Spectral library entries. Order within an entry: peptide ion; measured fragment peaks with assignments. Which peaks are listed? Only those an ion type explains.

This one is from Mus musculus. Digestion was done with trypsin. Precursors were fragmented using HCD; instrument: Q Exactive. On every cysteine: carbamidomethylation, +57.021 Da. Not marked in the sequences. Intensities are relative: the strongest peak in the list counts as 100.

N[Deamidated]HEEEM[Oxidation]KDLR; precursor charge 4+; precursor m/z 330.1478
102.05;35.8 imm. E
110.07;60.2 imm. H
112.09;5.6 imm. R-NH3
158.09;7.3 y1-NH3
175.12;57.1 y1
225.10;23.7 a2
253.09;7.3 b2
257.65;6.7 y4-NH3++
266.17;7.7 y4++
288.20;100.0 y2
307.68;18.1 y5-CH4SO++
339.68;7.5 y5++
382.14;8.7 b3
403.23;48.3 y3
531.32;9.5 y4
Assignment confidence: 98%

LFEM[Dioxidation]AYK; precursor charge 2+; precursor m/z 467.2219
84.04;16.1 imm. E-H2O
84.08;22.8 imm. K-NH3
86.10;100.0 imm. L/I
102.05;3.7 imm. E
120.08;61.7 imm. F
129.10;15.6 y1-H2O
130.09;5.9 y1-NH3
136.08;11.5 imm. Y
147.11;10.3 y1
233.16;24.8 a2
235.07;2.7 int. M[Dioxidation]A
249.12;3.0 int. FE-CO
261.16;3.5 b2
275.07;4.4 int. EM[Dioxidation]-H2O
277.12;2.7 int. FE
292.16;1.4 y2-H2O
293.08;4.2 int. EM[Dioxidation]
310.17;9.2 y2
346.11;5.2 int. EM[Dioxidation]A-H2O
364.12;7.2 int. EM[Dioxidation]A
381.21;6.7 y3
440.15;10.4 int. FEM[Dioxidation]
511.18;3.8 int. FEM[Dioxidation]A
544.24;7.8 y4
655.27;6.6 y5-H2O
673.28;20.4 y5
820.35;15.5 y6
Assignment confidence: 90%